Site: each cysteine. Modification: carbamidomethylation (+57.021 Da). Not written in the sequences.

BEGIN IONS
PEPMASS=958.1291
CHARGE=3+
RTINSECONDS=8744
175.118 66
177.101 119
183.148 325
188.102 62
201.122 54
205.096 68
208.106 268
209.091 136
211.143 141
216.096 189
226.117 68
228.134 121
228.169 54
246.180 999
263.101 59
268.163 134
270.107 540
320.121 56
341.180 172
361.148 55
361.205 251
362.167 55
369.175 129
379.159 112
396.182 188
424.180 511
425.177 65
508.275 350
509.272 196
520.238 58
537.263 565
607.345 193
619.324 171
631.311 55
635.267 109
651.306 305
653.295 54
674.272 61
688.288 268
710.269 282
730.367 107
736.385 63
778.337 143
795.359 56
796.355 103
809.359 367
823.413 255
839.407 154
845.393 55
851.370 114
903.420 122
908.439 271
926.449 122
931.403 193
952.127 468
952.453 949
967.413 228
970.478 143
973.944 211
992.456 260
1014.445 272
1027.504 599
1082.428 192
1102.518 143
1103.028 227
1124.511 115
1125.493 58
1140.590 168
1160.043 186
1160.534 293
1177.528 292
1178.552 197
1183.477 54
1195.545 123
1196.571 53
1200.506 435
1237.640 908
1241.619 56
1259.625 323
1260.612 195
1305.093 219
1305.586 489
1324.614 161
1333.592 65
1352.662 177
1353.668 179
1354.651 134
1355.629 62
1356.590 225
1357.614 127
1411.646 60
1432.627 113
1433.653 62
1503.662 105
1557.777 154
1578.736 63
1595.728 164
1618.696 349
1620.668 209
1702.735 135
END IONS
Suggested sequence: QPTNLDGSLPGDVGFDPLGFSEVFDVK, carrying a sodium ion in place of a proton (+21.982 Da) at an undetermined site
Confidence in the match: 0.90
Alternatives: -
Precursor neutral mass: 2871.365 Da
Fragment ions: int(GF-CO) 177.101 | int(LP-CO) 183.148 | int(TN-CO) 188.102 | int(SL) 201.122 | int(GF) 205.096 | b2-H2O 208.106 | b2-NH3 209.091 | int(LP) 211.143 | int(TN) 216.096 | b2 226.117 | int(NL) 228.134 | y2-H2O 228.169 | y2 246.180 | int(FD) 263.101 | int(LPG) 268.163 | int(PGD) 270.107 | y3 361.205 | int(VFD) 362.167 | int(PGDV) 369.175 | b4-NH3 424.180 | y4 508.275 | b5-NH3 537.263 | y5 607.345 | y11^2 619.324 | b6-H2O 651.306 | y6 736.385 | b8-H2O 795.359 | b8-NH3 796.355 | y7 823.413 | y15^2 839.407 | b9-H2O 908.439 | b9 926.449 | precursor-H2O^3 952.127 | precursor-NH3^3 952.453 | y8 970.478 | y18^2 973.944 | y9 1027.504 | y21^2 1102.518 | y21^2 isotope 1103.028 | y10 1140.590 | y22^2 1160.043 | b12-H2O 1177.528 | b12 1195.545 | y11 1237.640 | y12-NH3 1357.614 | y14 1578.736 | b16-NH3 1618.696

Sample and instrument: Digestion: trypsin. Which instrument? Q Exactive.